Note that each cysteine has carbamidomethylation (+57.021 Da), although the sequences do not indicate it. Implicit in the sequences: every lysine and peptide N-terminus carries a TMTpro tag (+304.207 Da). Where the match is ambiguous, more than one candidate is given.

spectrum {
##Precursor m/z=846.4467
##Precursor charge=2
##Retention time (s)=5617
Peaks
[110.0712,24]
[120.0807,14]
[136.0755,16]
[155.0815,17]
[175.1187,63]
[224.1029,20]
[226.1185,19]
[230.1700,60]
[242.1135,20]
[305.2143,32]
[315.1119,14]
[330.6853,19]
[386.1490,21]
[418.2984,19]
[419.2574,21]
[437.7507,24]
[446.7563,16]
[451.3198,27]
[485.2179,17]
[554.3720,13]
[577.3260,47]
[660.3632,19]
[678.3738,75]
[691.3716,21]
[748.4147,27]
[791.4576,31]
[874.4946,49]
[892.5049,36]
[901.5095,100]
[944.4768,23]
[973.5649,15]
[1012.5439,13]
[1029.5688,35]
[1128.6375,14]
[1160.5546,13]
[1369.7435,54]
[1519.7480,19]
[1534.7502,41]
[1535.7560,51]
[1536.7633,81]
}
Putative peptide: NLSEVPQCVWR
Reliability: 0.90
Lower-ranked matches: n/a
Mass error: +0.2 ppm
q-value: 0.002
Source protein: Leucine-rich repeat-containing protein 40 (LRRC40, Q9H9A6)
Position in protein: 47-57
Neutral mass: 1690.879 Da
Stretches of unproven order: S3-E4, V5-W10
Assigned peaks: 175.1187 -> y(1), 305.2143 -> intact tag, 419.2574 -> b(1), 748.4147 -> b(4), 944.4768 -> y(7), 1160.5546 -> y(9)

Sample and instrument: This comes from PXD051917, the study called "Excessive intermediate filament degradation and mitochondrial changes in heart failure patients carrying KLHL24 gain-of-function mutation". Sampled organism(s): Homo sapiens. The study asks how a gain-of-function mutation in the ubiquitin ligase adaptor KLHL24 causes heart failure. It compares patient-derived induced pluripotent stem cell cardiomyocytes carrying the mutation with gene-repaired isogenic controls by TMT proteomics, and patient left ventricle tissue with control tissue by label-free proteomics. Enzyme used for proteolysis: trypsin. Mass spectrometer: Orbitrap Exploris 480. Fragmentation method: HCD.